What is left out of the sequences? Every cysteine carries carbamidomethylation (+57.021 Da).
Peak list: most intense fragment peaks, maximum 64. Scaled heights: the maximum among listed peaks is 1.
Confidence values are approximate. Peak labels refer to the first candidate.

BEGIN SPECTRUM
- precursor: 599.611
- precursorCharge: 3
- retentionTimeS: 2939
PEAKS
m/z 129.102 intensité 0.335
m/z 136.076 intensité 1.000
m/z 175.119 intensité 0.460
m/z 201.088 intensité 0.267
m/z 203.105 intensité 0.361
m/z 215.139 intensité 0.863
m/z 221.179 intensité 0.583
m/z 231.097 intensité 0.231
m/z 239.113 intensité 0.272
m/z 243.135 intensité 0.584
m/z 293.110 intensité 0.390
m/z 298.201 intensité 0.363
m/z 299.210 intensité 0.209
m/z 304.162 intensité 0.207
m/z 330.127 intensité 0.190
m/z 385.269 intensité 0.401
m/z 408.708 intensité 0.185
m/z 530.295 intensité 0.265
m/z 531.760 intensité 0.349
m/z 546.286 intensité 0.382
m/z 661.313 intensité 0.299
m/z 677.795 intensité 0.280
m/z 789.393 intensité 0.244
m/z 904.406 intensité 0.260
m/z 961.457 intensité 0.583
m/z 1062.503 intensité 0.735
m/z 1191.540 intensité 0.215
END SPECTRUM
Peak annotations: y1 +R at 175.12; y2 +E at 304.16; y4 +EI at 546.29; y5 +D at 661.31; y8 +GDK at 961.46; y9 +T at 1062.50; y9++ at 531.76; y10 +E at 1191.54; b2 +LE at 243.14; a2 at 215.14; internal EA at 201.09; internal ET at 231.10; internal EEA at 330.13; imm Y at 136.08
ID: LEEAYETGDKDEIER
Confidence: confident, 99%
PTMs: none
Molecular formula: C75H117N19O32
Theoretical neutral mass: 1795.8112 Da
Bonds covered: 8 of 14
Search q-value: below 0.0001

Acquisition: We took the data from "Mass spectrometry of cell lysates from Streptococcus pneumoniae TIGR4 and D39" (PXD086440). Organisms in this study: Streptococcus pneumoniae TIGR4 and Streptococcus pneumoniae D39. Conditions of this sample: strain: TIGR4; genotype: wild type; material: cell lysate; extract: size-exclusion fractions 4-5, >10 kDa, SDS-PAGE band. Proteins were subjected to digestion with trypsin. Mass spectrometer used: Q Exactive HF.